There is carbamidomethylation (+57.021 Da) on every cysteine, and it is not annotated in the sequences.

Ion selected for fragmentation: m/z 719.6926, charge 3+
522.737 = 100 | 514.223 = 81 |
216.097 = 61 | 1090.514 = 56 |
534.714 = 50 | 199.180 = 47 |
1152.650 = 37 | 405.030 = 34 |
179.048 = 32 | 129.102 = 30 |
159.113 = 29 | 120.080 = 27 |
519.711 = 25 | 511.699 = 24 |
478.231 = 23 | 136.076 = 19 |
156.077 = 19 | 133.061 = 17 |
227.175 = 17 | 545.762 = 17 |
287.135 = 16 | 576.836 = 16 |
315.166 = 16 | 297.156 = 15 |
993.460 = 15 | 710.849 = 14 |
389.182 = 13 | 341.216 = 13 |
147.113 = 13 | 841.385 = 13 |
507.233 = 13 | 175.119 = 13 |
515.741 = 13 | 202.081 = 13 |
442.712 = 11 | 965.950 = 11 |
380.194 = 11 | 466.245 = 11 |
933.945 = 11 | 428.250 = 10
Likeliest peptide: LLNSIIEHM[Oxidation]PPESVDQYR
Conf.: highly likely
Alternative assignments: none in contention
PTMs: oxidation on M9; Chemical formula: C94H149N25O31S; Monoisotopic mass: 2156.0572 Da; Precursor mass error: -0.6 ppm; Explained intensity: 28%; Bonds covered: 7 of 17; Protein: Exportin-2 (CSE1L, P55060); Location: 750-767; Organism: Homo sapiens; Peptide ends: one end was not made by the enzyme; Order taken from the database: I5-M9, P11-D15, Q16-Y17
What each peak is:
imm. Y	136.08
y1	175.12
a2	199.18
b2	227.18
internal LNS-H2O	297.16
internal LNS	315.17
b3	341.22
internal IEH	380.19
b4	428.25
y3	466.25
y9(2+)	545.76
y16-CH4SO(2+)	933.95
y16(2+)	965.95
y8	993.46
y9	1090.51

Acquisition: The analysed material came from Homo sapiens. Kinome profiling of an immortalized human Schwann cell line (02.3 2lambda) comparing a control line with three NF2 knockout clones generated by CRISPR-Cas9, to find kinases altered by NF2 loss in schwannoma models. Kinases were enriched by multiplexed inhibitor beads and measured by LC-MS/MS. Recorded for this sample: strain: hTERT ipn02.3 2lambda Schwann cell line; material: cultured Schwann cells; genotype: NF2 knockout; clone: NF2 knockout clone 3; medium: DMEM with 10% fetal bovine serum; extract: multiplexed kinase inhibitor bead (MIB) enrichment. The protease here was trypsin. How were the spectra acquired? On Q Exactive HF, using HCD.